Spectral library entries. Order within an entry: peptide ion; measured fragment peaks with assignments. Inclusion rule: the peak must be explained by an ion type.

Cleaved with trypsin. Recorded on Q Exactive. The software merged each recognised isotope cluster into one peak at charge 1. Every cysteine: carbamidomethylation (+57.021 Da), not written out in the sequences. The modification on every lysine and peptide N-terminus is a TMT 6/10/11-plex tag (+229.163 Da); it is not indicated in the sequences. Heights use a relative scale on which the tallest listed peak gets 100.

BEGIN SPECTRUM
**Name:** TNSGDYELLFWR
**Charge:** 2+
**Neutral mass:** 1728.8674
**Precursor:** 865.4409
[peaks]
120.081 ... 37 <immonium F>
136.076 ... 38 <immonium Y>
158.093 ... 10 <y1-17>
159.092 ... 26 <immonium W>
175.119 ... 44 <y1>
230.170 ... 100 <cleaved tag>
293.113 ... 10 <internal YE>
303.223 ... 13 <a1>
306.160 ... 8 <internal FW-28>
331.218 ... 16 <b1>
334.155 ... 7 <internal FW>
344.172 ... 17 <y2-17>
361.198 ... 10 <y2>
445.261 ... 7 <b2>
491.240 ... 9 <y3-17>
508.267 ... 7 <y3>
704.342 ... 52 <b5>
734.435 ... 19 <y5>
867.405 ... 20 <b6>
968.452 ... 9 <a7>
996.447 ... 55 <b7>
1026.541 ... 36 <y7>
1109.531 ... 27 <b8>
1222.615 ... 10 <b9>
1729.875 ... 27 <precursor>
END SPECTRUM
How sure: high

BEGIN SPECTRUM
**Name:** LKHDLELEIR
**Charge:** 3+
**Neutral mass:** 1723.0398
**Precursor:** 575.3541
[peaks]
158.093 ... 15 <y1-17>
175.119 ... 62 <y1>
230.170 ... 100 <cleaved tag>
243.134 ... 9 <internal LE>
271.175 ... 15 <y2-17>
288.203 ... 78 <y2>
315.260 ... 16 <a1>
343.254 ... 16 <b1>
350.760 ... 7 <b2^2+>
530.330 ... 15 <y4>
772.456 ... 37 <y6>
809.577 ... 7 <a3>
887.484 ... 13 <y7>
952.598 ... 98 <b4>
1024.543 ... 11 <y8>
1065.682 ... 10 <b5>
1166.731 ... 16 <a6>
1194.726 ... 68 <b6>
1307.811 ... 16 <b7>
1381.798 ... 12 <y9>
1436.852 ... 21 <b8>
1724.046 ... 51 <precursor>
END SPECTRUM
How sure: high

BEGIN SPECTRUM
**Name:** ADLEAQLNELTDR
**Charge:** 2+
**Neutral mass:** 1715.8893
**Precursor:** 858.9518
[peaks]
158.093 ... 9 <y1-17>
175.119 ... 72 <y1>
230.170 ... 100 <cleaved tag>
244.093 ... 7 <internal NE>
273.119 ... 7 <y2-17>
273.212 ... 19 <a1>
301.208 ... 21 <b1>
357.176 ... 5 <internal LNE>
374.167 ... 6 <y3-17>
416.234 ... 66 <b2>
504.277 ... 15 <y4>
529.318 ... 17 <b3>
630.366 ... 6 <a4>
658.361 ... 38 <b4>
729.397 ... 16 <b5>
1059.542 ... 18 <y9>
1084.579 ... 7 <b8>
1188.583 ... 8 <y10>
1301.667 ... 17 <y11>
END SPECTRUM
How sure: high